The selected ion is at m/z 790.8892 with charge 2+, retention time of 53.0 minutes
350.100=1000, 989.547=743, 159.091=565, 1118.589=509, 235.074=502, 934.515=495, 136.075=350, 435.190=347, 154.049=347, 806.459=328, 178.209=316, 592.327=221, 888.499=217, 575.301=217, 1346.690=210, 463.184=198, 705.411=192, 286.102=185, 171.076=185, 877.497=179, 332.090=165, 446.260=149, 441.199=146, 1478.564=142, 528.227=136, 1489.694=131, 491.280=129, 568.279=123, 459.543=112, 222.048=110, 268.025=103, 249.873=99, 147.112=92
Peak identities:
  147.112 y1
  171.076 b2-CH4SO
  235.074 b2
  286.102 b3-CH4SO
  332.090 b3-H2O
  350.100 b3
  435.190 a4
  446.260 y4
  463.184 b4
  528.227 b5-CH4SO
  575.301 y5
  888.499 y8
  989.547 y9
  1118.589 y10
  1346.690 y12
What it could be:
- SM(+15.99)DLETVTLEDALK [confident, 99%]
Monoisotopic mass: 1579.7651 Da; Share of listed intensity explained: 54%; Source protein: DNA topoisomerase 1 (topA, A0R5D9); Protein positions: 768-781; Observed mass: 1579.764 Da; Order not shown by the fragments: S1-M2, V7-L9, D11-L13

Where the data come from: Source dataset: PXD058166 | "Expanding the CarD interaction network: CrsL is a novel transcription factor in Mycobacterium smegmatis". Source species: Mycolicibacterium smegmatis. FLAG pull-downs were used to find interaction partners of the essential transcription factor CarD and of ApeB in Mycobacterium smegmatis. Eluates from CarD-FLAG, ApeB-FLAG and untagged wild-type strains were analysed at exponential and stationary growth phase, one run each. Sample conditions: material: cells; genotype: CarD-FLAG; treatment: anhydrotetracycline induction; dose: 1 ng/mL anhydrotetracycline; time: exponential phase (6 h); medium: Middlebrook 7H9 with 0.2% glycerol and 0.05% Tween 80; extract: anti-FLAG immunoprecipitation eluate. Protease for the digest: trypsin. Data were collected with HCD fragmentation on Orbitrap Fusion Lumos.